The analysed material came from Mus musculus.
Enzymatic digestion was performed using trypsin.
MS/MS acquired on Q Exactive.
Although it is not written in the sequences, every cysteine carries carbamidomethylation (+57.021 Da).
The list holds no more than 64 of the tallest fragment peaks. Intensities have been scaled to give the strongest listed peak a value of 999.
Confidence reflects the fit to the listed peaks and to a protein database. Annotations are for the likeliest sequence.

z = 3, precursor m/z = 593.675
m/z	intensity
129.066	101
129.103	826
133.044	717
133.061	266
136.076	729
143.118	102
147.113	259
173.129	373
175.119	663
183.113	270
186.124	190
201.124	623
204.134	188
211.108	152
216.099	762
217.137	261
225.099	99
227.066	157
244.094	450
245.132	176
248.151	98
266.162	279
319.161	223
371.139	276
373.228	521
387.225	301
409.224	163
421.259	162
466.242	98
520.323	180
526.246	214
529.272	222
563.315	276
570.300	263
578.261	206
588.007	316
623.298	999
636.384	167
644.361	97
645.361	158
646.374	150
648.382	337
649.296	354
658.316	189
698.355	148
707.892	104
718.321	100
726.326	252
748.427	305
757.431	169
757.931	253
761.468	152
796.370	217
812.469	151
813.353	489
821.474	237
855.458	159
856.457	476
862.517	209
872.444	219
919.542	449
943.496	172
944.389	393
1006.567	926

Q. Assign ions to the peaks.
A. [(175.119, "y1 +R"), (421.259, "y3 +FV"), (520.323, "y4 +V"), (648.382, "y5 +Q"), (761.468, "y6 +L"), (862.517, "y7 +T"), (919.542, "y8 +G"), (1006.567, "y9 +S"), (707.892, "y13^2"), (757.431, "y14^2 +V"), (821.474, "y15^2 +K"), (266.162, "b2 +HK"), (636.384, "b6"), (387.225, "b7^2 +H"), (563.315, "y10-H2O^2"), (748.427, "y14-H2O^2"), (812.469, "y15-H2O^2"), (248.151, "b2-H2O"), (757.931, "y14^2 iso1")]

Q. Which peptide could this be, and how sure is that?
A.
* HKVTGLHSGTLQVFVR - 0.99

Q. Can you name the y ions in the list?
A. y1, y3, y4, y5, y6, y7, y8, y9, y13, y14 and y15.

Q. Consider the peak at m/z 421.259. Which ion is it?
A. The ion y3 gives the peak at m/z 421.259; it corresponds to the last 3 residues (FVR), charge 1+.

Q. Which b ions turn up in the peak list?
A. b2, b6 and b7.

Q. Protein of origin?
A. Nephronectin (Npnt, Q91V88), residues 487 to 502.